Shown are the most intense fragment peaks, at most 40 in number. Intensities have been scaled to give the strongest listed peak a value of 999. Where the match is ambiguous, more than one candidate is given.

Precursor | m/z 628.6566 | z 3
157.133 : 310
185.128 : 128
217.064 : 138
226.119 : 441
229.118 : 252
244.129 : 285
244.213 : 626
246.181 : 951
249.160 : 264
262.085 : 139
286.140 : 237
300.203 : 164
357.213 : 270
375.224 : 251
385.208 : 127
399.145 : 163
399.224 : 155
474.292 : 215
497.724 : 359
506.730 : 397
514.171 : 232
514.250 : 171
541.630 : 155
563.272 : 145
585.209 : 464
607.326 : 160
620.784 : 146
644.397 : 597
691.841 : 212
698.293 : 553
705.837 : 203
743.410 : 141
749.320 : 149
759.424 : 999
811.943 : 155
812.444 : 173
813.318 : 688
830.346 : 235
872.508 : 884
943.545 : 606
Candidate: M[Oxidation]NHDAIDKALDGLVEVK
Certainty: 0.99
Calculated mass: 1882.9459 Da
Precursor error: +1.1 ppm
Share of listed intensity explained: 83%
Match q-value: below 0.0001
Protein: pyruvate dehydrogenase (NADP(+)) (EHI_051060, C4LTX6)
Protein positions: 595-611
Taxon: Entamoeba histolytica
Observed mass: 1882.948 Da
Peak annotations: 759.42 [y_7], 246.18 [y_2], 872.51 [y_8], 813.32 [b_7], 943.55 [y_9], 644.40 [y_6], 698.29 [b_6], 585.21 [b_5], 506.73 [b_9 2+], 497.72 [b_9-H2O 2+], 157.13 [internal AI-CO], 244.13 [internal DK], 357.21 [y_3-H2O], 229.12 [internal ID], 375.22 [y_3], 286.14 [internal LDG], 514.17 [b_4], 474.29 [y_4], 705.84 [b_13 2+], 812.44 [y_15 2+ isotope], 399.15 [b_3], 607.33 [precursor-CH4SO 3+], 811.94 [y_15 2+], 399.22 [internal LDGL], 541.63 [y_15 3+], 749.32 [b_7-CH4SO], 620.78 [b_11 2+], 563.27 [b_10 2+], 743.41 [y_14 2+], 262.09 [b_2], 185.13 [internal AI], 385.21 [internal DGLV]

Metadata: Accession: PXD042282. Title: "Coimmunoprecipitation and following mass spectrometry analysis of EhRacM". The sample material stems from Entamoeba histolytica HM-1:IMSS. Proteolysis was carried out with trypsin. Instrument used: Orbitrap Fusion Lumos.